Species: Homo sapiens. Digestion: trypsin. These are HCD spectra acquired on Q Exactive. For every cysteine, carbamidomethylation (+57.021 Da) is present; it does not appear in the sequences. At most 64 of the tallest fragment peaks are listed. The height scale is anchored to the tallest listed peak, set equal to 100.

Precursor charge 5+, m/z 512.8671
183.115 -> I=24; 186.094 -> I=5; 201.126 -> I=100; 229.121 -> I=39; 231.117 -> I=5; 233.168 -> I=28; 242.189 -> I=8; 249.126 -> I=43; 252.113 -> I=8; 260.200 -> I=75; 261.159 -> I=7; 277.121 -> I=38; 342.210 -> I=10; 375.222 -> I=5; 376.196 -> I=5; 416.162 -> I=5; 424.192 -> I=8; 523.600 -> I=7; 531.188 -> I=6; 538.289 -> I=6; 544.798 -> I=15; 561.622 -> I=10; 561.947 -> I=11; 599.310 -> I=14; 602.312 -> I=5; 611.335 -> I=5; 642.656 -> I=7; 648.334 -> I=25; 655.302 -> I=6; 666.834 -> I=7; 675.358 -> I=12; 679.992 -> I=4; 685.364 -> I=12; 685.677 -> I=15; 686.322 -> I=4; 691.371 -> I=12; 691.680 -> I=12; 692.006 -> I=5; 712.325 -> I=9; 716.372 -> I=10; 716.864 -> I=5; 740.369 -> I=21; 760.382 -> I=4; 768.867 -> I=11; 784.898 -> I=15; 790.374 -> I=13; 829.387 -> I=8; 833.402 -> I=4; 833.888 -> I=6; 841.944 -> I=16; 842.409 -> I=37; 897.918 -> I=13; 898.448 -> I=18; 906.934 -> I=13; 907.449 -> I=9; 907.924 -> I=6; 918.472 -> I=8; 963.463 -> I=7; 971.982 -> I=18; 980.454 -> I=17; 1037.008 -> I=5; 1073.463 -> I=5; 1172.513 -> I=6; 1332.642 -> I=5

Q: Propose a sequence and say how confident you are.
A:
  LDIFEFLNHVEDGLKDHYDIK, 99%

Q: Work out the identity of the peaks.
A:
y2 260.200
y3 375.222
y4 538.289
y5 675.358
y6 790.374
y7 918.472
y9++ 544.798
y10++ 602.312
y11 1332.642
y11++ 666.834
y12++ 716.372
y13++ 784.898
y13+++ 523.600
y14+++ 561.622
y15++ 898.448
y15+++ 599.310
y16++ 971.982
y16+++ 648.334
y18+++ 740.369
b2 229.121
b3 342.210
y2-H2O 242.189
y14-NH3++ 833.402
y16-NH3++ 963.463
a2 201.126
FE-CO internal 249.126
NH internal 252.113
FE internal 277.121
DHY internal 416.162
FEF internal 424.192
DHYD internal 531.188